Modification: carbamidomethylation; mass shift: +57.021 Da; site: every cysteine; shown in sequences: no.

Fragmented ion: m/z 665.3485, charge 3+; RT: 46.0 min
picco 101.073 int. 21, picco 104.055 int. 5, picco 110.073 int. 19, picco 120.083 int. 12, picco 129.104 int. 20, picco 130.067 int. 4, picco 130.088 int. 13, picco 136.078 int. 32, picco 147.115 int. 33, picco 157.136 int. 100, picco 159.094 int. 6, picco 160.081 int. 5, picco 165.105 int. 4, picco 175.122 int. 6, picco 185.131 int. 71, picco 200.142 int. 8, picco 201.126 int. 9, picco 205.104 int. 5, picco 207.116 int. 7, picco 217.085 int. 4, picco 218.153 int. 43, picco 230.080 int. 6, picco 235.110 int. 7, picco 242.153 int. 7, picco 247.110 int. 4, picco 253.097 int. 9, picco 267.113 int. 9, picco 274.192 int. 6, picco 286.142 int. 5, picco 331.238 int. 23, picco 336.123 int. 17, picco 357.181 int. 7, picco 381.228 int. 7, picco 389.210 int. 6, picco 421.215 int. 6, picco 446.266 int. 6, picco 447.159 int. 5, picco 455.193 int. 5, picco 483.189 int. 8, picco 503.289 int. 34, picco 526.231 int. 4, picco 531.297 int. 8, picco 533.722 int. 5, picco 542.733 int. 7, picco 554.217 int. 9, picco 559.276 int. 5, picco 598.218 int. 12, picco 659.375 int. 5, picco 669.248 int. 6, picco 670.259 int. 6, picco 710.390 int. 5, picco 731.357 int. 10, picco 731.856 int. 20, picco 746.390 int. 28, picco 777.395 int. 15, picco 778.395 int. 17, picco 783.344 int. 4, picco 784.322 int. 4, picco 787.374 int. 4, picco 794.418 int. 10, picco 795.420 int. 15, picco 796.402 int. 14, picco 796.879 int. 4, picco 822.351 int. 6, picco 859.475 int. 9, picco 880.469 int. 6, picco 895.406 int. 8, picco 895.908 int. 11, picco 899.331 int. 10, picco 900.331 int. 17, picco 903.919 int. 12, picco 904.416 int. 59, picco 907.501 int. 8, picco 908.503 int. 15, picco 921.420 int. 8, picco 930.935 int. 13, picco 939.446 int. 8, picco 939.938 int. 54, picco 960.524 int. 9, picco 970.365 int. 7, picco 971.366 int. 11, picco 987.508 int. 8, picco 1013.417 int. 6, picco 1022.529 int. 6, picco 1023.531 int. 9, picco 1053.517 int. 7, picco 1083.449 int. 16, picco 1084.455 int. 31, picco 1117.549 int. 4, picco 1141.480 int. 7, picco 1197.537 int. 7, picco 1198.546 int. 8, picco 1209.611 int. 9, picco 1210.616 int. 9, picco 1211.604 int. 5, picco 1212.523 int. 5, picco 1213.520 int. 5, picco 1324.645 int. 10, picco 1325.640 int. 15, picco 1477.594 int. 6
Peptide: QTEHYYVLTLSQQEVR
Conf.: fairly high
Calculated mass: 1992.9905 Da
Error: +16.6 ppm
Matched intensity: 14%
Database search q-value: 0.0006
Observed mass: 1993.024 Da
Residues whose order the peaks leave open: Q1-Y6, S11-Q12
Peak assignments: {"y1": 175.122, "y2": 274.192, "y4": 531.297, "y6": 746.390, "y7": 859.475, "y8": 960.524, "b6": 822.351, "b7": 921.420, "b13(2+)": 796.402, "y11-H2O(2+)": 659.375, "b9-H2O": 1117.549, "b9-H2O(2+)": 559.276, "a1": 101.073, "Imm-H": 110.073, "Imm-Y": 136.078}
Further peaks fit a co-eluting peptide: IASEEHDWDLQYGDIAK, charge 3, m/z 663.99; its peaks: y1 147.115, b2 185.131, y2 218.153, y3 331.238, y4 446.266, y5 503.289, y7 794.418, y8 907.501, y9 1022.529, b9 1083.449

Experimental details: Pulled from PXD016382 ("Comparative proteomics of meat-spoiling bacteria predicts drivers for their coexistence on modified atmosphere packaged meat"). Sample details: material: bacterial cells; medium: meat simulation medium; time: exponential growth phase. The enzyme used for digestion was trypsin. Precursors were fragmented using HCD; instrument: Q Exactive HF-X.